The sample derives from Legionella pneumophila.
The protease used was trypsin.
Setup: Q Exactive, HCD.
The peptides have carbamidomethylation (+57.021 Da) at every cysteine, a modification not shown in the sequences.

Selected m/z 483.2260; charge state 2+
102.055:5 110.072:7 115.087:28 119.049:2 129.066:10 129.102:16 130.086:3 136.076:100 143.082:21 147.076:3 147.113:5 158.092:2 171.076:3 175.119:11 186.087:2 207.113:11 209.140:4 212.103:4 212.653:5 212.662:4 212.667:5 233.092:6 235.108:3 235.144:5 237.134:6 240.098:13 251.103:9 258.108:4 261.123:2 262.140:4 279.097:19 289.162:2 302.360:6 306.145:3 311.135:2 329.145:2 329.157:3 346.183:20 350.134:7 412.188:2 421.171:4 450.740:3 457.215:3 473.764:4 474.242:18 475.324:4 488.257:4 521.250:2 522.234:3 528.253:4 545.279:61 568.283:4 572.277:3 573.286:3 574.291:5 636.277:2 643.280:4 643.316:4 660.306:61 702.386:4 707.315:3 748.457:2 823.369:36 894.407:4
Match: AAYDAQGNR, very high
PTMs: none; Chemical formula: C39H60N14O15; Calculated monoisotopic mass: 964.4363 Da; Precursor mass error: +1.2 ppm; Intensity explained: 71%; Cleavages seen: 8 of 8; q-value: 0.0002; Order not shown by the fragments: none
Fragment ions: 175.119 y(1), 289.162 y(2), 346.183 y(3), 474.242 y(4), 545.279 y(5), 660.306 y(6), 823.369 y(7), 412.188 y(7) 2+, 894.407 y(8), 143.082 b(2), 306.145 b(3), 421.171 b(4), 158.092 y(1)-NH3, 329.157 y(3)-NH3, 457.215 y(4)-NH3, 528.253 y(5)-NH3, 643.280 y(6)-NH3, 115.087 a(2), 186.087 internal QG, 207.113 internal AY-CO, 235.108 internal AY, 251.103 internal YD-CO, 279.097 internal YD, 350.134 internal AYD, 136.076 imm Y